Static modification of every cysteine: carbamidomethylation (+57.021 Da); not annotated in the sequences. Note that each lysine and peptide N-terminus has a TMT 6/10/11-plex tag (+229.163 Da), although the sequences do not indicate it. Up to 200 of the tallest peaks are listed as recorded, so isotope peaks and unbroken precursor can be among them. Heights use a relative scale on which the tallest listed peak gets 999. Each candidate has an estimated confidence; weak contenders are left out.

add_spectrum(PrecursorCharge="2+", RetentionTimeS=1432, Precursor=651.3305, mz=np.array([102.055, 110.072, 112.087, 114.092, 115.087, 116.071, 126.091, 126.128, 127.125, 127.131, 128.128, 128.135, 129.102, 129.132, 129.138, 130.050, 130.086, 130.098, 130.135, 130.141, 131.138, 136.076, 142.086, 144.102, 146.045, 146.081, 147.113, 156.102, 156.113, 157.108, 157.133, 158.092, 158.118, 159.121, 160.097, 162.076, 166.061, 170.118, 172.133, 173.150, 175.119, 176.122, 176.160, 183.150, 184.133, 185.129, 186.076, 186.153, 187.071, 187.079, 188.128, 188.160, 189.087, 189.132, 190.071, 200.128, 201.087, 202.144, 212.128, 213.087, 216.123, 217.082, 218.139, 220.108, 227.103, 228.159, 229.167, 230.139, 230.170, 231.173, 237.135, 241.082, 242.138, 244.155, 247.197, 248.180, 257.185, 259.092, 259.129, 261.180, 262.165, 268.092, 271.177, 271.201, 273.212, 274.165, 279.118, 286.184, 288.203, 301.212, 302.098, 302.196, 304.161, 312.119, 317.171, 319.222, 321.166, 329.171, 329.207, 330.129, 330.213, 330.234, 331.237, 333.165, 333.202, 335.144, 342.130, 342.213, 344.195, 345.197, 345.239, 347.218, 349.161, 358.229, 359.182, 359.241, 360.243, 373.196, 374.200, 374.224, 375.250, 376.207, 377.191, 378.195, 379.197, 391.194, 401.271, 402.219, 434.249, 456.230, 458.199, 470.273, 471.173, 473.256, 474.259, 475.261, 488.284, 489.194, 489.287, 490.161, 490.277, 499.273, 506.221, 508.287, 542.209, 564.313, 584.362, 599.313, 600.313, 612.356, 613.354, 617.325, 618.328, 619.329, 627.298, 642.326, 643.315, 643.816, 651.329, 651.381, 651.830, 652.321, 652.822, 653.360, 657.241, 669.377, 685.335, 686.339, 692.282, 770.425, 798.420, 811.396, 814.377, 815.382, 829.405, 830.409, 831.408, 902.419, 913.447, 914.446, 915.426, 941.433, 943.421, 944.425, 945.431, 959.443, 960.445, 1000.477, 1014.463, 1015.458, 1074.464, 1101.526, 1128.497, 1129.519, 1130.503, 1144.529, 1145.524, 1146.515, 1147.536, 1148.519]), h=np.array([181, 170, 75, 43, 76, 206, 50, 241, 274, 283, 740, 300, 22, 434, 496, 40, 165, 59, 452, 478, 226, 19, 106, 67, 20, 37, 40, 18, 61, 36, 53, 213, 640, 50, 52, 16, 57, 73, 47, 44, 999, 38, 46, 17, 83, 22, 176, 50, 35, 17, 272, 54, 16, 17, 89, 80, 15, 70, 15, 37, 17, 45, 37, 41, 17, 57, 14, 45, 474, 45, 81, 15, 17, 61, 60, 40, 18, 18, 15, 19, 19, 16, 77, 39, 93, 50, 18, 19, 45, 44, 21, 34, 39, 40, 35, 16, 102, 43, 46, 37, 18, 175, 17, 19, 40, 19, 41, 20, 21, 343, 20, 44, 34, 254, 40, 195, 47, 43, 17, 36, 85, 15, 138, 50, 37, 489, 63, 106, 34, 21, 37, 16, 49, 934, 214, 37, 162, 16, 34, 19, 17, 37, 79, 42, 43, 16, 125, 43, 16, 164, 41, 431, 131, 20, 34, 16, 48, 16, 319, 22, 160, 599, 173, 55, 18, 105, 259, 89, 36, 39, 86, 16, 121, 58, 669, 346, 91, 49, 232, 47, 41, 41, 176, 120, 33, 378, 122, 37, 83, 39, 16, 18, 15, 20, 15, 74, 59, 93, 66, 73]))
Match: QDPDEEALR, 0.99
Molecular formula: C51[13C]4H89N14[15N]O21
Mass error: +0.2 ppm
Bond coverage: 7 of 8
Species: Mus musculus
Specificity: one end was not made by the enzyme
Order not shown by the fragments: P3-D4
Identified fragments: 102.055 is imm(E); 112.087 is imm(R-NH3); 126.128 is reporter; 127.125 is reporter; 127.131 is reporter; 128.128 is reporter; 128.135 is reporter; 129.132 is reporter; 129.138 is reporter; 130.135 is reporter; 130.141 is reporter; 131.138 is reporter; 157.108 is y1-H2O+; 158.092 is y1-NH3+; 175.119 is y1+; 176.122 is y1+ M+1; 230.170 is tag ion; 231.173 is tag ion M+1; 271.177 is y2-NH3+; 288.203 is y2+; 312.119 is int. EEA-H2O; 330.129 is int. EEA; 330.234 is a1+; 331.237 is a1+ M+1; 342.130 is int. PDE; 342.213 is y3-NH3+; 358.229 is b1+; 359.241 is y3+; 360.243 is y3+ M+1; 456.230 is b2-NH3+; 470.273 is y4-H2O+; 471.173 is int. PDEE; 473.256 is b2+; 474.259 is b2+ M+1; 475.261 is b2+ M+2; 488.284 is y4+; 489.287 is y4+ M+1; 542.209 is int. PDEEA; 599.313 is y5-H2O+; 600.313 is y5-H2O+ M+1; 617.325 is y5+; 618.328 is y5+ M+1; 619.329 is y5+ M+2; 642.326 is prec-H2O++; 651.329 is prec++; 651.830 is prec++ M+1; 685.335 is b4+; 686.339 is b4+ M+1; 811.396 is y7-H2O+; 814.377 is b5+; 815.382 is b5+ M+1; 829.405 is y7+; 830.409 is y7+ M+1; 831.408 is y7+ M+2; 915.426 is a6+; 943.421 is b6+; 944.425 is b6+ M+1; 945.431 is b6+ M+2; 1014.463 is b7+; 1015.458 is b7+ M+1

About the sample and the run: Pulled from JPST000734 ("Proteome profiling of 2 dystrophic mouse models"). The sample derives from Mus musculus. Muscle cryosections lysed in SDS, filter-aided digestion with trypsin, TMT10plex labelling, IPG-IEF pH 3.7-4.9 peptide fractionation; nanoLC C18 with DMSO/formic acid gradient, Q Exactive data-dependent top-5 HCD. Recorded for this sample: strain: C57BL/6 background; material: tibialis anterior muscle; health: mixed: healthy and Duchenne muscular dystrophy models; multiplexed genotypes: wild type, mdx, mdx52 (3 mice each); fraction: IEF fraction 07. Enzymatic digestion was performed using trypsin. Instrument = Q Exactive; fragmentation = HCD.